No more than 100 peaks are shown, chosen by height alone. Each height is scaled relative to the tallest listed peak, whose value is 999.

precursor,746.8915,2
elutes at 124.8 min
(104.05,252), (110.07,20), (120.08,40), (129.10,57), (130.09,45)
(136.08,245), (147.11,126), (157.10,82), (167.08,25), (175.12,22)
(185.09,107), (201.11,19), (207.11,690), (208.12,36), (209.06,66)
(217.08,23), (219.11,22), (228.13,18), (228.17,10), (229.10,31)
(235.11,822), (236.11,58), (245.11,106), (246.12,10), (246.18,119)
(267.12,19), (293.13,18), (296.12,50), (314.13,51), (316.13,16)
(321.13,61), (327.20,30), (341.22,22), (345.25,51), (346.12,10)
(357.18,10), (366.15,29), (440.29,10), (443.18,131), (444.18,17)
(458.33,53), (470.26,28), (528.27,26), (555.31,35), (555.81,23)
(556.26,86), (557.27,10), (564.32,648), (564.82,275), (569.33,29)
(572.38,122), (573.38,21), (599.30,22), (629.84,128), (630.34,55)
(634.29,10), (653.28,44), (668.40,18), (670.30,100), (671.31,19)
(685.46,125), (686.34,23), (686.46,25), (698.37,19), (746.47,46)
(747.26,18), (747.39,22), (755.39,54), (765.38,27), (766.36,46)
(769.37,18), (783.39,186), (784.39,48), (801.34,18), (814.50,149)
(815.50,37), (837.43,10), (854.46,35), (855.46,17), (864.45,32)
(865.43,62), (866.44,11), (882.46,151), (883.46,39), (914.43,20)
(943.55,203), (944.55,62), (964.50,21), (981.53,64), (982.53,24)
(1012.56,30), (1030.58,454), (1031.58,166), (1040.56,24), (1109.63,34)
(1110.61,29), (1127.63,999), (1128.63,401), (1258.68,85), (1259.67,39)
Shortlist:
1. AYMPSEEINLVVK (99%)
Modified residues: none | Formula: C67H109N15O21S | Monoisotopic mass: 1491.7643 Da | Bonds covered: 11 of 12 | Protein: Alpha-2-macroglobulin-like protein 1 (A2ML1, A8K2U0)
Assignments:
y1: 147.11
y2: 246.18
y3: 345.25
y4: 458.33
y5: 572.38
y6: 685.46
y7: 814.50
y8: 943.55
y9: 1030.58
y10: 1127.63
y10++: 564.32
y11: 1258.68
y11++: 629.84
b2: 235.11
b3: 366.15
y1-H2O: 129.10
y1-NH3: 130.09
y2-H2O: 228.17
y9-H2O: 1012.56
y10-H2O: 1109.63
y10-NH3: 1110.61
y10-H2O++: 555.31
a2: 207.11
int. PS-CO: 157.10
int. PS-H2O: 167.08
int. PS: 185.09
int. MP-CO: 201.11
int. SE: 217.08
int. IN: 228.13
int. MP: 229.10
int. PSE-H2O: 296.12
int. PSE: 314.13
int. MPS: 316.13
int. NLV: 327.20
int. INL: 341.22
int. SEE: 346.12
int. EIN: 357.18
int. INLV: 440.29
int. PSEE: 443.18
int. EINL: 470.26
int. PSEEI: 556.26
int. PSEEIN: 670.30
imm(M): 104.05
imm(Y): 136.08
a2 13C: 208.12
b2 13C: 236.11
int. PSEE 13C: 444.18
y10-H2O++ 13C: 555.81
int. PSEEI 13C: 557.27
y10++ 13C: 564.82
y5 13C: 573.38
y11++ 13C: 630.34
int. PSEEIN 13C: 671.31
y6 13C: 686.46
y7 13C: 815.50
y8 13C: 944.55
y9 13C: 1031.58
y10 13C: 1128.63
y11 13C: 1259.67

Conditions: The origin of the sample is Homo sapiens. Conditions of this sample: material: stimulated saliva; extract: LysC and trypsin digest; method: nano-LC C18 reversed phase, Q Exactive HF, top12 DDA HCD. Method used for fragmentation: HCD.